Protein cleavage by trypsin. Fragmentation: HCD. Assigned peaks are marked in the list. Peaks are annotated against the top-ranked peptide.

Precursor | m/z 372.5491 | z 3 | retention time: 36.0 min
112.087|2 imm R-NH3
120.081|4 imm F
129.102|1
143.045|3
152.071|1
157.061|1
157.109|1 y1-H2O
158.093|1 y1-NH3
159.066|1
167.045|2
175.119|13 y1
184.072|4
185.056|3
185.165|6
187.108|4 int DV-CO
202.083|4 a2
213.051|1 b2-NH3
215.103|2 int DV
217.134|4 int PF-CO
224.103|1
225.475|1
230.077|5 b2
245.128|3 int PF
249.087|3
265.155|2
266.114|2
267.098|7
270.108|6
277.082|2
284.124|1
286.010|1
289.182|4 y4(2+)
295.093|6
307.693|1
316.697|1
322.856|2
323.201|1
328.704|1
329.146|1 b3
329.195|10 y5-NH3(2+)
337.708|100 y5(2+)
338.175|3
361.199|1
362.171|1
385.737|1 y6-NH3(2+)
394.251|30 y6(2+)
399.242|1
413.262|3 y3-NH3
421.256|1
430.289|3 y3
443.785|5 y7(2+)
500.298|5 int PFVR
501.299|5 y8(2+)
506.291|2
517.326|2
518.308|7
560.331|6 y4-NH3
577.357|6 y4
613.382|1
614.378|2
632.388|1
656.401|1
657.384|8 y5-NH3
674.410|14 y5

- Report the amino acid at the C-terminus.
  R (arginine).

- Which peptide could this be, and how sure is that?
  NDVIPFVRR
Chance of being right: 0.99
Other possibilities: none

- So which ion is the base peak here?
  At m/z 337.708 the ion is y5(2+), which denotes the last 5 residues (PFVRR), charge 2+.

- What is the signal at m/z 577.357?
  mz=577.357; ion=y4; description=the last 4 residues (FVRR), charge 1+

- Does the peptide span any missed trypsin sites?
  Missed cleavage count: 1; located after R8.